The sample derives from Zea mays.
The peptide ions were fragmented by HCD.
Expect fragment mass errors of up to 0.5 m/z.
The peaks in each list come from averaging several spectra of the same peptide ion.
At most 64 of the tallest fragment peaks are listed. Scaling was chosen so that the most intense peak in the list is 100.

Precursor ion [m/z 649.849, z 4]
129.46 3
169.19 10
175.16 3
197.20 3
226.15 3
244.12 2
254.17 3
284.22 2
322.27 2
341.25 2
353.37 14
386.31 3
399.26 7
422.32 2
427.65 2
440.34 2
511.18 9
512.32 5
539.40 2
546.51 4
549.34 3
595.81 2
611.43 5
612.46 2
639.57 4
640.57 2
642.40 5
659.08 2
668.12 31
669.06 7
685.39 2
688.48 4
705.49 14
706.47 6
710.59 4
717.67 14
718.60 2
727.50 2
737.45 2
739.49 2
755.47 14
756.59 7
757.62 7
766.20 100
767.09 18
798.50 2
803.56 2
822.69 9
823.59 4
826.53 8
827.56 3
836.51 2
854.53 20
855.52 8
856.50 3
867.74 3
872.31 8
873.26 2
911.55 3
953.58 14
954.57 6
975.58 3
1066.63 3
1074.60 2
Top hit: DKPDADIVVLPVGSVVTADYRPNR (prob. 99%)
Formula: C114H186N32O37
Calculated monoisotopic mass: 2595.3657 Da
Explained intensity: 72%
Bonds covered: 13 of 23
Order not fixed by the main ion series: D1-P3, D4-D6, S14-V15, V16-D19, Y20-R21, P22-N23
Peak identities: y1 (175.16), b2-H2O (226.15), b3 (341.25), y5²⁺ (353.37), y3 (386.31), y14³⁺ (511.18), y9²⁺ (546.51), y11²⁺ (639.57), b6 (642.40), y12²⁺ (668.12), y5-NH3 (688.48), y5 (705.49), y5 13C (706.47), y13²⁺ (717.67), b7 (755.47), b7 13C (756.59), y14²⁺ (766.20), y15²⁺ (822.69), a8 (826.53), b8-H2O (836.51), b8 (854.53), b8 13C (855.52), y16²⁺ (872.31), b9 (953.58), b9 13C (954.57), y8-NH3 (975.58), b10 (1066.63), y9-NH3 (1074.60)